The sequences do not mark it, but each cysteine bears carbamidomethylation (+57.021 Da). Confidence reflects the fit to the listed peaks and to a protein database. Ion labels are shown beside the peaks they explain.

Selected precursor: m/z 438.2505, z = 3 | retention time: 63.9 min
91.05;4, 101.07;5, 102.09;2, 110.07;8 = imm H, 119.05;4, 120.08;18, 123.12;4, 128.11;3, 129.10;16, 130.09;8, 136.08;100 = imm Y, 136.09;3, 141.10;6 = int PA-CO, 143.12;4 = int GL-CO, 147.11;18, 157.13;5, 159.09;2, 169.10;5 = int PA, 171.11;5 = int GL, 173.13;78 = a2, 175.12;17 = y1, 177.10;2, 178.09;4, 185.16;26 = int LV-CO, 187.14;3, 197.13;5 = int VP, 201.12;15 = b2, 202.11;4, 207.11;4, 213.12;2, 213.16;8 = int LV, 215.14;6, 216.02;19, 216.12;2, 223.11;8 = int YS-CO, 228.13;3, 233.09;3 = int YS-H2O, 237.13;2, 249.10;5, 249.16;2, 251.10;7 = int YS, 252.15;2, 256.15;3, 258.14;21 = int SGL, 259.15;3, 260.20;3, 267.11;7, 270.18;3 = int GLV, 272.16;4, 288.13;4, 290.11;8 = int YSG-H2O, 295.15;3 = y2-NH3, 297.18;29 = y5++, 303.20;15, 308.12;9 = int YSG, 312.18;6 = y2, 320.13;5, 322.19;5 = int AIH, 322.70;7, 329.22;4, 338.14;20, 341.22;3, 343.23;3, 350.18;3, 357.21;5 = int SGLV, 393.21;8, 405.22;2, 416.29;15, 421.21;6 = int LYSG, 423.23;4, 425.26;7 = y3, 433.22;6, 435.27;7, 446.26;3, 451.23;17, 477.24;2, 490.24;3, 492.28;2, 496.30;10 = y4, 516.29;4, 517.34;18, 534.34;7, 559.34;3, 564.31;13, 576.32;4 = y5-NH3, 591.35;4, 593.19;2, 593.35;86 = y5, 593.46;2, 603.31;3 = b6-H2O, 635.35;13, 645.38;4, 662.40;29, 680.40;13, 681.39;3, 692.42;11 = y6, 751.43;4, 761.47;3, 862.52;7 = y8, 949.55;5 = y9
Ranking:
1. SLYSGLVPAIHR: 99%
Formula: C60H97N17O16 | Precursor error: -0.2 ppm | Matched intensity: 55% | Residues the ladder does not order: S1-L2, G5-L6
Apparently also in the isolation window: EHALLAYTLGVK, 3+, precursor 438.92. Ions: y1 147.11, b2 267.11, y3 303.20, b3 338.14, y4 416.29, b4 451.23, y5 517.34, b5 564.31, b6 635.35, y6 680.40, y7 751.43

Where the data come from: The peptides result from digestion with trypsin. Tandem mass spectra were obtained on Q Exactive HF-X by means of HCD fragmentation.